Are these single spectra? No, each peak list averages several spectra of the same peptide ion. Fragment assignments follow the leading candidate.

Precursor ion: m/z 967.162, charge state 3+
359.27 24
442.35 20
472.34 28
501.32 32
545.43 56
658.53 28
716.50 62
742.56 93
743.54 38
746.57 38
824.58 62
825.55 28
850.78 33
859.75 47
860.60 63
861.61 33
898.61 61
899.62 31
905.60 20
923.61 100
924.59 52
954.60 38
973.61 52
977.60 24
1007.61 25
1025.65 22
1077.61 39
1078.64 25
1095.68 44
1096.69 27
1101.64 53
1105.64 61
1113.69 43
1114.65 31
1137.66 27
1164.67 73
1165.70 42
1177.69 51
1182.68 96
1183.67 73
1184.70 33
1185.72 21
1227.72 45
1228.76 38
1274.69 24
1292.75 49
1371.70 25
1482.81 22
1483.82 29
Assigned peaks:
  545.43 y5+
  658.53 y6+ +L
  860.60 y8+ +DS
  973.61 y9+ +L
  1177.69 y11+ +GM(+15.99)
  746.57 y14++ +TVN
  859.75 y16++ +PE
  824.58 b8+
  923.61 b9+ +V
  1095.68 b11+ +TA
  1182.68 b12+ +S
  1274.69 y12-NH3+
  905.60 b9-H2O+
  1007.61 b10-NH3+
  1164.67 b12-H2O+
  825.55 b8+ 13C
  861.61 y8+ 13C
  924.59 b9+ 13C
  1096.69 b11+ 13C
  1165.70 b12-H2O+ 13C
  1183.67 b12+ 13C
ID: SQLSHGTLVTASPETVNGM(+15.99)LDSLGDLLK - 90%
Modifications: oxidation on M19
Explained intensity: 50%
Bonds covered: 10 of 27
Residues whose order the peaks leave open: S1-L8, T10-A11, P13-E14, T15-N17, G18-M19, D21-S22, G24-K28

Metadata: Sample origin: Zea mays. Spectra were acquired by HCD fragmentation. Expect fragment mass errors of up to 0.5 m/z.